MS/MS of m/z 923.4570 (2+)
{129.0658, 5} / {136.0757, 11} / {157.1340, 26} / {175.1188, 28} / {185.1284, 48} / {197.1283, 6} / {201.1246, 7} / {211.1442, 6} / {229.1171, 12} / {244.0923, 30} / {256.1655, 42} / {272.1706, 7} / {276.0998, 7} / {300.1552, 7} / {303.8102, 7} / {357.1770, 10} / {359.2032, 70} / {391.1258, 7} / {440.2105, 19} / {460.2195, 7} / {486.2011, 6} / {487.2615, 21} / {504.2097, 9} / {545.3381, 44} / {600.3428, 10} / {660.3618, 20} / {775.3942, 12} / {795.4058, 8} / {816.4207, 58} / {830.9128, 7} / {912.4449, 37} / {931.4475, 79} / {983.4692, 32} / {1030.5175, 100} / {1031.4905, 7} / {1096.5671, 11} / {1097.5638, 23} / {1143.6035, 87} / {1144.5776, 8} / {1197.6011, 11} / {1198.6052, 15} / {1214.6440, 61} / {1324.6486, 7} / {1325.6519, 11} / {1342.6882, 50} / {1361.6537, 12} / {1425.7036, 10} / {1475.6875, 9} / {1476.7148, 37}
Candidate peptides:
* GADLM(+15.99)QALVDSELQPSR, very high, 99%
Theoretical neutral mass: 1844.8938 Da
Precursor error: +3.0 ppm
Share of listed intensity explained: 67%
Protein: Tyrosine--tRNA ligase (tyrS, P0AGK0)
Position in protein: 356-372
Protein's organism: Escherichia coli
Precursor neutral mass: 1844.899 Da
Residues the ladder does not order: G1-A2, S11-E12, P15-S16
Fragment ions: 1030.5175 is y9 | 1143.6035 is y10 | 931.4475 is y8 | 359.2032 is y3 | 1214.6440 is y11 | 816.4207 is y7 | 1342.6882 is y12 | 185.1284 is AL internal | 244.0923 is b3 | 175.1188 is y1 | 157.1340 is AL-CO internal | 487.2615 is y4 | 440.2105 is b5-CH4SO | 1198.6052 is y11-NH3 isotope | 229.1171 is DL internal | 1197.6011 is y11-NH3 | 357.1770 is b4 | 600.3428 is y5 | 504.2097 is b5 | 300.1552 is ADL internal | 460.2195 is LM(+15.99)QA internal | 276.0998 is M(+15.99)Q internal | 201.1246 is DL-CO internal | 486.2011 is b5-H2O | 129.0658 is b2

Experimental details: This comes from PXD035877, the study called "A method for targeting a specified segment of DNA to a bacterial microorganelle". Sample: Escherichia coli. The study repurposes the Citrobacter freundii propanediol utilisation (Pdu) microcompartment, expressed in Escherichia coli, to package a specified DNA segment via an engineered LacI repressor targeted into the shell lumen. Twin-Strep-tagged microcompartments were affinity-purified, separated by SDS-PAGE, and selected gel bands were analysed by mass spectrometry to identify shell proteins and the PduD(1-18)-LacI-EGFP fusion. The digestion used trypsin. Fragmentation used: HCD.